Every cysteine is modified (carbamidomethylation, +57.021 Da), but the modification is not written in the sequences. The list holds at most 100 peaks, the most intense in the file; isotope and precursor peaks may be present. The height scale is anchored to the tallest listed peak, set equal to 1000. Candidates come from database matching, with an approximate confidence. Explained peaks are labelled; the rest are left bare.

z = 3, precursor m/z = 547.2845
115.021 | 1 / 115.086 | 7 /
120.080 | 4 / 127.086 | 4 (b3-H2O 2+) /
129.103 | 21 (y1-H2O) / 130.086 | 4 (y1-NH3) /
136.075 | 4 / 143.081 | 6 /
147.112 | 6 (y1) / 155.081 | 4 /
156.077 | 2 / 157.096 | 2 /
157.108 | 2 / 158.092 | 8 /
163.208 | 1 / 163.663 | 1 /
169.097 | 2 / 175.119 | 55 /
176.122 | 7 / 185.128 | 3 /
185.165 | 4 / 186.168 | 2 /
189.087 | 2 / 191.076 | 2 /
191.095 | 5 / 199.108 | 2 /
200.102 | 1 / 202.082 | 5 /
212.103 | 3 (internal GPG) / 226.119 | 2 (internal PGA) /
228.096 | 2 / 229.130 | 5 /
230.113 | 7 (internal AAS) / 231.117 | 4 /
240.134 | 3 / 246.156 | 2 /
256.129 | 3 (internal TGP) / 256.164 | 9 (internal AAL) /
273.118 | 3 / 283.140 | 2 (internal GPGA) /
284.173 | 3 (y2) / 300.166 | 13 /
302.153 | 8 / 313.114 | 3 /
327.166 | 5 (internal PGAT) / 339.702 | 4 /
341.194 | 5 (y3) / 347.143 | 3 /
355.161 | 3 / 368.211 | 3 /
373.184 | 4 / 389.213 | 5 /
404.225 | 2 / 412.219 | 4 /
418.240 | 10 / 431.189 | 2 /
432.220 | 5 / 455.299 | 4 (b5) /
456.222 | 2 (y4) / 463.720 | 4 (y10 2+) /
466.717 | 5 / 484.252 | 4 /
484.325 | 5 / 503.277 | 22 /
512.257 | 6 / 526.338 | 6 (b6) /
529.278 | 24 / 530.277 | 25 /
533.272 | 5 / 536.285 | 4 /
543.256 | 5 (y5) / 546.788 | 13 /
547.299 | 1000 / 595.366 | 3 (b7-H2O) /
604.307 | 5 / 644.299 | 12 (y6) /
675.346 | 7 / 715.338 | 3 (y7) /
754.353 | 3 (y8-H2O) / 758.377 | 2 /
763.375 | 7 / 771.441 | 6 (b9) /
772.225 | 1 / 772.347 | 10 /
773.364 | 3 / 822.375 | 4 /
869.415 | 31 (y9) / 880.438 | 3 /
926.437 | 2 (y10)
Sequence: KAALAASTGPGATSDGHK
Confidence: secure
Could also be: none
Molecular formula: C68H114N22O25 | Calculated mass: 1638.8325 Da | Intensity explained: 10% | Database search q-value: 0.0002 | Protein: Phosphoenolpyruvate-protein phosphotransferase (ptsI, A0ABY3ZB37) | Measured neutral mass: 1638.832 Da | Residues whose order the peaks leave open: K1-A5, S7-T8, P10-G11

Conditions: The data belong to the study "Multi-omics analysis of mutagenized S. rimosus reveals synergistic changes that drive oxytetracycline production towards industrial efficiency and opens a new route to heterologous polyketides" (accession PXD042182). This sample is of Streptomyces rimosus subsp. rimosus origin. Proteins were proteolysed with trypsin. MS used: Q Exactive HF. Fragments with a clear isotope pattern were recalculated as singly charged ions.